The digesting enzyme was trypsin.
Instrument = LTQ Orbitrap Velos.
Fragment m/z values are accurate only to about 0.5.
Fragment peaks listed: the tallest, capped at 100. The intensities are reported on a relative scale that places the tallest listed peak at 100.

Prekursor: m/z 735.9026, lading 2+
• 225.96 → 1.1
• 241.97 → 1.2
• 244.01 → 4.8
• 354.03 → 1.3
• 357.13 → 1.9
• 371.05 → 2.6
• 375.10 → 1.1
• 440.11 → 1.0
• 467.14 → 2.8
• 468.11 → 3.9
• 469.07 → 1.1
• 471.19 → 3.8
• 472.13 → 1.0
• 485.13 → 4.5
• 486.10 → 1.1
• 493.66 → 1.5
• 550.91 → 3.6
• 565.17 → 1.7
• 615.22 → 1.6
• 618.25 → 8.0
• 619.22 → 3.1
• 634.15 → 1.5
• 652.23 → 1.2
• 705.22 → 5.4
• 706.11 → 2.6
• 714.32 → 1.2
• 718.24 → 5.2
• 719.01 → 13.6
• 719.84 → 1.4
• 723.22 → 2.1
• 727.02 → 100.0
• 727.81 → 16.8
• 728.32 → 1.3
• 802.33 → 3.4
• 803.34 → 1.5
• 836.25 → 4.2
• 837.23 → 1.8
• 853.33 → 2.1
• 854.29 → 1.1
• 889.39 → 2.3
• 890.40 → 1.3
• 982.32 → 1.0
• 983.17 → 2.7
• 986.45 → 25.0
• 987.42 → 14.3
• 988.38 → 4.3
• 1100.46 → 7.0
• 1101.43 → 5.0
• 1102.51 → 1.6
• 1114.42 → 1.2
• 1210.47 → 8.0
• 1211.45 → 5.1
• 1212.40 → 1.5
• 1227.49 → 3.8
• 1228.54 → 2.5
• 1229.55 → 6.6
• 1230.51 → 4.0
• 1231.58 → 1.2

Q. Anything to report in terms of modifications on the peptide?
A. No, none.

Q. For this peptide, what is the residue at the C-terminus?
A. Lysine (K).

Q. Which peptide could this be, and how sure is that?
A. QLENPSALFNLPK - 0.99

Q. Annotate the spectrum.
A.
- 727.02: prec-H2O 2+
- 986.45: y9
- 987.42: y9 isotope
- 1210.47: b11-NH3
- 618.25: y5
- 1100.46: y10
- 1229.55: y11
- 1101.43: y10 isotope
- 244.01: y2
- 485.13: b4
- 836.25: b8-NH3
- 1230.51: y11 isotope
- 468.11: b4-NH3
- 471.19: y4
- 1227.49: b11
- 550.91: y10 2+
- 802.33: y7
- 619.22: y5 isotope
- 467.14: b4-H2O
- 371.05: b3
- 1228.54: b11 isotope
- 889.39: y8
- 723.22: b7-NH3
- 853.33: b8
- 357.13: y3
- 837.23: b8-NH3 isotope
- 803.34: y7 isotope
- 890.40: y8 isotope
- 1114.42: b10
- 469.07: b4-NH3 isotope
- 486.10: b4 isotope
- 854.29: b8 isotope
- 472.13: y4 isotope